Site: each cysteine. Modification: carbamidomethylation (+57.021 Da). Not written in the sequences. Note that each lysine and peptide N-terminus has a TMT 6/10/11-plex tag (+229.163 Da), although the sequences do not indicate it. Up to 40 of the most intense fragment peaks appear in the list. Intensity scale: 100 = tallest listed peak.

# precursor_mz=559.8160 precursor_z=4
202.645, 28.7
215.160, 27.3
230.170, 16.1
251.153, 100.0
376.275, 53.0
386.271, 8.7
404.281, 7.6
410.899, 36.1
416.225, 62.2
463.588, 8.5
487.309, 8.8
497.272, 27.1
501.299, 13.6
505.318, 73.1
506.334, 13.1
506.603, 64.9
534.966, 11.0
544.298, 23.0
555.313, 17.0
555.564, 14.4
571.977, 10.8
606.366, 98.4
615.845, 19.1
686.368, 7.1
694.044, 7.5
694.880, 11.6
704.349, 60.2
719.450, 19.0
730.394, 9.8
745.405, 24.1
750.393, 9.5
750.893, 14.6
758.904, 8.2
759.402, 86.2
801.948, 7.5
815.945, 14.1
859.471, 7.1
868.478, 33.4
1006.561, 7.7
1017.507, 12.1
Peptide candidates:
1) RN[+0.9840]GKAEDTGELTEK (98%)
Modifications: deamidation on N2
Theoretical neutral mass: 2235.2315 Da
Precursor error: +1.5 ppm
Share of listed intensity explained: 71%
Residues whose order the peaks leave open: G3-D7, T8-G9
Peak labels: 230.170 (whole tag) | 251.153 (b2++) | 376.275 (y1) | 386.271 (b1) | 410.899 (b7+++) | 463.588 (b9+++) | 487.309 (y2-H2O) | 501.299 (b2) | 505.318 (y2) | 506.603 (b10+++) | 544.298 (b11+++) | 555.313 (precursor-H2O++++) | 555.564 (precursor-NH3++++) | 606.366 (y3) | 615.845 (b7++) | 686.368 (b9-NH3++) | 694.880 (b9++) | 719.450 (y4) | 750.393 (b10-H2O++) | 750.893 (b10-NH3++) | 759.402 (b10++) | 815.945 (b11++) | 859.471 (y12-H2O++) | 868.478 (y12++) | 1006.561 (y7)

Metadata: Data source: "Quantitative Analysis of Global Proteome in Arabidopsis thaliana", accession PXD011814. This one is from Arabidopsis thaliana. The sample: material: seedling. The protease here was trypsin. MS/MS on Q Exactive, fragmentation by HCD.